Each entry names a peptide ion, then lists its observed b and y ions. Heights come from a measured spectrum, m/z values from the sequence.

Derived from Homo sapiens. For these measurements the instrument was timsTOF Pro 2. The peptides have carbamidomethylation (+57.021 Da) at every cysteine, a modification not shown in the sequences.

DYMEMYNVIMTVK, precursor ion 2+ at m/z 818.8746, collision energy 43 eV
279.098 / 65% b2
410.138 / 77% b3
478.269 / 42% y4
539.181 / 16% b4
591.353 / 50% y5
670.221 / 17% b5
690.422 / 21% y6
804.465 / 100% y7
967.528 / 94% y8
1098.569 / 84% y9
1227.611 / 56% y10
1358.652 / 20% y11

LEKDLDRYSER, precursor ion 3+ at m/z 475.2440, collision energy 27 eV
391.194 / 14% y3
469.738 / 19% y7^2
527.252 / 43% y8^2
554.257 / 20% y4
591.299 / 100% y9^2
655.820 / 60% y10^2
710.358 / 17% y5

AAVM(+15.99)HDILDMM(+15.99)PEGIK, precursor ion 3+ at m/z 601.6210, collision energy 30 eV
242.150 / 34% b3
389.185 / 36% b4
411.198 / 10% y7^2
491.737 / 79% b9^2
526.244 / 49% b5
543.314 / 100% y5
641.271 / 30% b6
690.349 / 37% y6
754.355 / 38% b7
781.357 / 31% y13^2
821.390 / 48% y7
830.891 / 45% y14^2
867.439 / 32% b8
936.417 / 64% y8
982.466 / 27% b9
1049.501 / 50% y9
1113.507 / 29% b10
1277.612 / 30% y11

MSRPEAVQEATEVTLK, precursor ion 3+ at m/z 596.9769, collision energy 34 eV
509.774 / 70% y9^2
601.276 / 56% b5
672.313 / 72% b6
690.403 / 72% y6
761.440 / 50% y7
771.382 / 100% b7
890.483 / 40% y8
1018.542 / 28% y9
1028.483 / 22% b9